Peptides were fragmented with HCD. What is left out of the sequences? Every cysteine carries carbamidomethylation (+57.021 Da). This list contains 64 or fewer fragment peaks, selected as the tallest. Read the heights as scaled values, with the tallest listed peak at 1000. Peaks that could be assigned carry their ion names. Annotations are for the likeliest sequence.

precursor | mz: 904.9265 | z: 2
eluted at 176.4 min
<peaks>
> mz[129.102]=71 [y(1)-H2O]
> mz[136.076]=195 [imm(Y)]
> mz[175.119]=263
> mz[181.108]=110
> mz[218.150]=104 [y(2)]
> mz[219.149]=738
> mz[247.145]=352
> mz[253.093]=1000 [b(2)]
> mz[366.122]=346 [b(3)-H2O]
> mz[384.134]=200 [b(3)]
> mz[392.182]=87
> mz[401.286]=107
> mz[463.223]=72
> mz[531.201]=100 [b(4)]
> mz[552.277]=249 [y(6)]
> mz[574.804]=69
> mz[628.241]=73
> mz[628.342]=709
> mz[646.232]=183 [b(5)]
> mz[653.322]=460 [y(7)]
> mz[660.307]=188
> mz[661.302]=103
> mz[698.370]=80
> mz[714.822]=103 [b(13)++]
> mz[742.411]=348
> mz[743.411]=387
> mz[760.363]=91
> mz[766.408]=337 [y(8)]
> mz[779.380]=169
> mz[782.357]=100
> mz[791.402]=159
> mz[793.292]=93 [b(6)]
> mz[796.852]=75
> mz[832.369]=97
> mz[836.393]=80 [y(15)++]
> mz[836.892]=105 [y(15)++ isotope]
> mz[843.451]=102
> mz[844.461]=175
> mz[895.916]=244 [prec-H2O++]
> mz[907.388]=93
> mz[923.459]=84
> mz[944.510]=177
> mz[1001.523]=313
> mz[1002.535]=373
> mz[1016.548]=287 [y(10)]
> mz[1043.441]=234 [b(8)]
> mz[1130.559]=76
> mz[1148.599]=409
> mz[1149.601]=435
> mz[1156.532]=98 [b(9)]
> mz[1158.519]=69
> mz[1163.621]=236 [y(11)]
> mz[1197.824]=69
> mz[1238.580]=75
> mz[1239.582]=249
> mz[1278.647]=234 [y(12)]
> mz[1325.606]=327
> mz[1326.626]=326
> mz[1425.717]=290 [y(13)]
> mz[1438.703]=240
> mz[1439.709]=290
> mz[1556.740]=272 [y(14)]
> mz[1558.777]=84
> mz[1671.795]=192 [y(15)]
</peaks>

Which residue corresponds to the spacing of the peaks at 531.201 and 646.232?
Subtraction gives 115.031, which matches the residue mass of aspartate (D) (115.027).

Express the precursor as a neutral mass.
Result 1807.838 Da; calc: (m/z − 1.00728) × 2.

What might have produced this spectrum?
HDMFDFLHLTGGGYAK [0.99]

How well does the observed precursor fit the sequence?
Compared with the calculated m/z (904.9249), the error amounts to +1.8 ppm.

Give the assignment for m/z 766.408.
The peak at m/z 766.408 belongs to y(8), i.e. the last 8 residues (LTGGGYAK), charge 1+.

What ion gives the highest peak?
Assignment for m/z 253.093: b(2), i.e. the first 2 residues (HD), charge 1+.